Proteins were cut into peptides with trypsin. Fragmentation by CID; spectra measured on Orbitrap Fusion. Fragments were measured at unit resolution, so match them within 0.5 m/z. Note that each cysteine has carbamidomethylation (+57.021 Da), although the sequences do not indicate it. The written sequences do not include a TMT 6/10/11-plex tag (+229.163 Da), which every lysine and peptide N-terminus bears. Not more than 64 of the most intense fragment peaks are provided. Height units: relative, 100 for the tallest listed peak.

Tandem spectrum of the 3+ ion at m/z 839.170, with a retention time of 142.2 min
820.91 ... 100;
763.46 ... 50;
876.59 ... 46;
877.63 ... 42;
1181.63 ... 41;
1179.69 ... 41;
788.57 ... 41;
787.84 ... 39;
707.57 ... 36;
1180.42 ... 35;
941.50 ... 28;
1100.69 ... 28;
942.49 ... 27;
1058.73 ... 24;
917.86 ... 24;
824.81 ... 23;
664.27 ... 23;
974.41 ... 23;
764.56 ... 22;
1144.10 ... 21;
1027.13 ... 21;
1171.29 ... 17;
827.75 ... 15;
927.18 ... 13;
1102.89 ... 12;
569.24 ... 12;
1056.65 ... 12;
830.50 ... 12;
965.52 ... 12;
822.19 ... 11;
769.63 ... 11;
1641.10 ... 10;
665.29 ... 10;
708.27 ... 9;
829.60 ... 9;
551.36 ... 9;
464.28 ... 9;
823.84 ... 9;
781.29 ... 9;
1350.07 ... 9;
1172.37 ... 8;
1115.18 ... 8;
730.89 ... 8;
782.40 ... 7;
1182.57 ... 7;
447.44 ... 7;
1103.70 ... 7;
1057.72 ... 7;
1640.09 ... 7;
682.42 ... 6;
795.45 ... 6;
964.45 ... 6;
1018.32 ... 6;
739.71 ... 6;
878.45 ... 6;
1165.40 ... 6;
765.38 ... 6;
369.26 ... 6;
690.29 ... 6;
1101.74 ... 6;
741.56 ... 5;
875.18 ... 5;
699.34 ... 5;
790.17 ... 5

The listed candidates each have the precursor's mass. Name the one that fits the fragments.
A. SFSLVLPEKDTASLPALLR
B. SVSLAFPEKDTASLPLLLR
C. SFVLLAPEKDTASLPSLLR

It's A: SFSLVLPEKDTASLPALLR.

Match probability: 0.99
Peak labels:
569.24: y5
682.42: y6
769.63: y7
941.50: y9
1056.65: y10
707.57: y11++
1640.09: y13
820.91: y13++
464.28: b2
664.27: b4
763.46: b5
876.59: b6
1102.89: b8
730.89: b9++
787.84: b10++
1171.29: b18++
829.60: b11-H2O++
551.36: b3 or y5-H2O
917.86: b13++ or y15-H2O++
965.52: b14-NH3++ or b14-H2O++
974.41: b14++ or y16-H2O++
665.29: b4 isotope
764.56: b5 isotope
1057.72: y10 isotope
1103.70: b8 isotope